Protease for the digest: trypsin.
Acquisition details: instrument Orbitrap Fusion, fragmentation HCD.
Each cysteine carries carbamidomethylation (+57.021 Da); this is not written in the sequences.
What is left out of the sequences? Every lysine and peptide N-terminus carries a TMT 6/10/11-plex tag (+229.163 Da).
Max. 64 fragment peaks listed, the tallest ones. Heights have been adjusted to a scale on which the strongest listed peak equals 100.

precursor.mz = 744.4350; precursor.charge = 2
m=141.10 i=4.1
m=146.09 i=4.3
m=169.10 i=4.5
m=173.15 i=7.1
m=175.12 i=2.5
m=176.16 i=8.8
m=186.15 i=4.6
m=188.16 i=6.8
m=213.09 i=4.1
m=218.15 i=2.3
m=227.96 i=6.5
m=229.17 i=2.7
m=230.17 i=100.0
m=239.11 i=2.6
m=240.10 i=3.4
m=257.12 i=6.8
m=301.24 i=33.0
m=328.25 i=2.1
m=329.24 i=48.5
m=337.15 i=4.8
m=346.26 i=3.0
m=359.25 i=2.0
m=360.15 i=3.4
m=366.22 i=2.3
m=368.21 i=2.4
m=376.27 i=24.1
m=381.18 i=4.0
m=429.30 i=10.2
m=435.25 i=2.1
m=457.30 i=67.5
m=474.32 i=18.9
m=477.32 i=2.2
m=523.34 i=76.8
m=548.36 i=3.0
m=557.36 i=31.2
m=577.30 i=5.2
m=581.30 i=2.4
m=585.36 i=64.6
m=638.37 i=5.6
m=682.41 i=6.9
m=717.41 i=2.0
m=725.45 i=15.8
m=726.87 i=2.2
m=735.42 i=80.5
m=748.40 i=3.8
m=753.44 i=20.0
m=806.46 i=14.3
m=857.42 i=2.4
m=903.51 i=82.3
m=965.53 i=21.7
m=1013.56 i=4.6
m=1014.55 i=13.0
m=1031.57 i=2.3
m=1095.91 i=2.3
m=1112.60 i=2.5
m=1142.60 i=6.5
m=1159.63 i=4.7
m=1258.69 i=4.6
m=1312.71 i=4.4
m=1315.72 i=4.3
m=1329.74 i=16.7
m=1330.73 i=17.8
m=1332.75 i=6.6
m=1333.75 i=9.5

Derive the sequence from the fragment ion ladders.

The precursor at m/z 744.4350, charge 2+, has a neutral mass of 1486.855 Da.

y series, read from the C-terminus, starting from water plus a proton (19.018):
y1 376.27: +357.25 = K(+229.16)
y2 523.34: +147.07 = F
y3 638.37: +115.03 = D
y4 735.42: +97.05 = P
y5 806.46: +71.04 = A
y6 903.51: +97.05 = P
y7 1031.57: +128.06 = Q
y8 1159.63: +128.06 = Q
End of the y ladder to MH+: 328.23 = V with the terminal +229.16

b ions read from the N-terminal end; the starting point is a proton (1.007):
b1 329.24: +328.23 = V with the terminal +229.16
b2 457.30: +128.06 = Q
b3 585.36: +128.06 = Q
b4 682.41: +97.05 = P
b5 753.44: +71.03 = A
b7 965.53: +212.09 = a gap that could be D + P
b8 1112.60: +147.07 = F
Final b -> MH+ less water: 357.25 = K(+229.16)

The spectrum is assigned to VQQPAPDFK, calculated mass 1486.855 Da.

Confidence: secure
Annotated peaks: tag ion (230.17) | y6+ (903.51) | y4+ (735.42) | y2+ (523.34) | b2+ (457.30) | b3+ (585.36) | b1+ (329.24) | a1+ (301.24) | a3+ (557.36) | y1+ (376.27) | b7+ (965.53) | b5+ (753.44) | a5+ (725.45) | y5+ (806.46) | y7-NH3+ (1014.55) | a2+ (429.30) | b4+ (682.41) | int QQ (257.12) | y8-NH3+ (1142.60) | y3+ (638.37) | y8+ (1159.63) | y7-H2O+ (1013.56) | int PA (169.10) | int PA-CO (141.10) | int PD (213.09) | int PAPD (381.18) | int PDF (360.15) | b8+ (1112.60) | y4++ (368.21) | y7+ (1031.57) | y4-H2O+ (717.41) | y1-NH3+ (359.25)